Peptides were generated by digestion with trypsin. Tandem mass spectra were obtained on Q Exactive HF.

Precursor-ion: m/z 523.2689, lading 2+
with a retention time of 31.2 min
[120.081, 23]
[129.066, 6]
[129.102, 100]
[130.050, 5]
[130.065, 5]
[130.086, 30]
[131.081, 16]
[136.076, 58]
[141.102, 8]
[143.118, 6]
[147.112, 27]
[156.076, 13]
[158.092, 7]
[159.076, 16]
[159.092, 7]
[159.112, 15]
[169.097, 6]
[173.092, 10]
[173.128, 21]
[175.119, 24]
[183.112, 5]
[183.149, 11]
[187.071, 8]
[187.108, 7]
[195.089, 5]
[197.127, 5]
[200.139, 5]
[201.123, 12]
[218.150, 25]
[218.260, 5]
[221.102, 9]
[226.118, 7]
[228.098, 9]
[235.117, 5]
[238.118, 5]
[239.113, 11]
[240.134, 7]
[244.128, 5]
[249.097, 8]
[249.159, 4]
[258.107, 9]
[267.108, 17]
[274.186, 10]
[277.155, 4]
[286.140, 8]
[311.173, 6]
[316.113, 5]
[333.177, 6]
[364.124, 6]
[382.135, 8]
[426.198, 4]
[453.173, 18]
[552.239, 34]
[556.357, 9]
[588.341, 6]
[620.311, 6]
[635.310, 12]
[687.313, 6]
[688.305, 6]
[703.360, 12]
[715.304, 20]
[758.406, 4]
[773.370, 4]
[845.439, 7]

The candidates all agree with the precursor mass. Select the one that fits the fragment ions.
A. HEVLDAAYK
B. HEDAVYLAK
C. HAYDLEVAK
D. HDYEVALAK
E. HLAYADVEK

Pick B, HEDAVYLAK. b and y ions matched: 3 for A, 7 for B, 2 for C, 3 for D and 1 for E.

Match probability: 0.99
Peak annotations:
129.102	y1-H2O
130.086	y1-NH3
136.076	imm. Y
147.112	y1
200.139	y2-H2O
201.123	y2-NH3
218.150	y2
239.113	a2
249.097	b2-H2O
267.108	b2
286.140	internal DAV
316.113	internal EDA
364.124	b3-H2O
382.135	b3
453.173	b4
552.239	b5
687.313	a6
715.304	b6